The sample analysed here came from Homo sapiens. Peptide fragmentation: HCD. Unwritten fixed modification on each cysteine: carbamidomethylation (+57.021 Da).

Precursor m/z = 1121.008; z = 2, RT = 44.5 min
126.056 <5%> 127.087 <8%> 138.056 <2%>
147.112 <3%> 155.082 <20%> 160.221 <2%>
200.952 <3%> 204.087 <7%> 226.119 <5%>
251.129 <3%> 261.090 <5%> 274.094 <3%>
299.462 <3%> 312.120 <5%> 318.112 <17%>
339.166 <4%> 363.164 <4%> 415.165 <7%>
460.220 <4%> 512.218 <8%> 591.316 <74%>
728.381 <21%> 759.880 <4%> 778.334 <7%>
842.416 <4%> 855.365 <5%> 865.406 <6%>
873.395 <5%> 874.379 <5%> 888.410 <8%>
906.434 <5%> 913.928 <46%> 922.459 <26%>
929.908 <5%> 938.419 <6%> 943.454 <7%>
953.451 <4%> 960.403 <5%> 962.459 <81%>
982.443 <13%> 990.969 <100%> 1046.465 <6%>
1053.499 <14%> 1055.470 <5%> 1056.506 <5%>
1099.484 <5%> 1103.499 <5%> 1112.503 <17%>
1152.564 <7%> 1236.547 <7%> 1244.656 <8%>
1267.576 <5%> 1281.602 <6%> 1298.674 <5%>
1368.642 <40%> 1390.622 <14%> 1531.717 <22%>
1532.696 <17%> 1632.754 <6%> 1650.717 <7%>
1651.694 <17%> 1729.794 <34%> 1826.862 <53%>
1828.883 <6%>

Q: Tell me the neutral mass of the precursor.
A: M = (m/z − 1.00728) × 2 = 2240.001 Da.

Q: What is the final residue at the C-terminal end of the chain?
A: Leucine or isoleucine [L/I].

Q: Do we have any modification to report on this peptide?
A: None.

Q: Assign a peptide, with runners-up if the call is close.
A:
  MEGPPPTYSEVMGHHPGASFL: 0.99

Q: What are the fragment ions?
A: internal GP-CO 127.087, internal GP 155.082, internal PGA 226.119, b2 261.090, b3 318.112, internal GASF 363.164, b4 415.165, internal PGASF 460.220, b5 512.218, y6 591.316, y7 728.381, b8-H2O 855.365, y16 2+ 865.406, b8 873.395, b16 2+ 874.379, y17 2+ 913.928, y9 922.459, b18 2+ 938.419, y18-H2O 2+ 953.451, b9 960.403, y18 2+ 962.459, y19 2+ 990.969, b20-H2O 2+ 1046.465, y10 1053.499, b20 2+ 1055.470, p-NH3 2+ 1112.503, y11 1152.564, y12 1281.602, y13 1368.642, y14 1531.717, y15 1632.754, b15 1650.717, y16 1729.794, y17 1826.862

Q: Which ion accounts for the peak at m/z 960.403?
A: Ion: b9. m/z: 960.403. Corresponds to the first 9 residues (MEGPPPTYS), charge 1+.

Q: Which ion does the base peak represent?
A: The peak at m/z 990.969 is assigned to y19 2+, which represents the last 19 residues (GPPPTYSEVMGHHPGASFL), charge 2+.